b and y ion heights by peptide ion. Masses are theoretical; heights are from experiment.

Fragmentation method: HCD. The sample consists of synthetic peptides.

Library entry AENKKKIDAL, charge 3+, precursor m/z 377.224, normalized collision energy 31
| 132.10 | 1000 | = y1
| 201.09 | 506 | = b2
| 203.14 | 152 | = y2
| 315.13 | 47 | = b3
| 318.17 | 27 | = y3
| 350.21 | 101 | = b6++
| 406.75 | 125 | = b7++
| 408.27 | 46 | = y7++
| 464.27 | 440 | = b8++
| 465.29 | 148 | = y8++
| 499.79 | 603 | = b9++
| 529.81 | 119 | = y9++
| 559.34 | 76 | = y5
| 571.32 | 50 | = b5
| 687.44 | 155 | = y6
| 699.41 | 79 | = b6
| 812.50 | 62 | = b7
| 927.53 | 53 | = b8

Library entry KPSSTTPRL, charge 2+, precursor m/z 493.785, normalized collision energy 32
| 132.10 | 6 | = y1
| 226.15 | 131 | = b2
| 313.19 | 8 | = b3
| 385.26 | 49 | = y3
| 400.22 | 7 | = b4
| 428.24 | 59 | = b8++
| 429.74 | 292 | = y8++
| 486.30 | 42 | = y4
| 587.35 | 67 | = y5
| 602.31 | 20 | = b6
| 674.38 | 200 | = y6
| 699.37 | 5 | = b7
| 761.42 | 522 | = y7
| 858.47 | 1000 | = y8

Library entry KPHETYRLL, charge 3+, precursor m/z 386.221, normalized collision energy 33
| 132.10 | 72 | = y1
| 182.11 | 8 | = b3++
| 226.15 | 120 | = b2
| 245.19 | 34 | = y2
| 246.63 | 6 | = b4++
| 363.21 | 73 | = b3
| 401.29 | 154 | = y3
| 456.74 | 12 | = b7++
| 466.25 | 784 | = y7++
| 492.26 | 17 | = b4
| 514.78 | 192 | = y8++
| 564.35 | 434 | = y4
| 593.30 | 8 | = b5
| 665.40 | 690 | = y5
| 756.37 | 9 | = b6
| 794.44 | 1000 | = y6
| 931.50 | 200 | = y7

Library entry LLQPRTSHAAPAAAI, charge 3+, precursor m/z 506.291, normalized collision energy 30
| 132.10 | 608 | = y1
| 203.14 | 249 | = y2
| 227.18 | 51 | = b2
| 274.18 | 13 | = y3
| 355.23 | 65 | = b3
| 442.27 | 18 | = y5
| 467.27 | 67 | = b8++
| 502.79 | 197 | = b9++
| 538.30 | 847 | = b10++
| 586.83 | 145 | = b11++
| 622.35 | 780 | = b12++
| 657.87 | 1000 | = b13++
| 693.39 | 390 | = b14++
| 796.47 | 18 | = b7
| 933.53 | 45 | = b8
| 1004.56 | 75 | = b9
| 1075.60 | 332 | = b10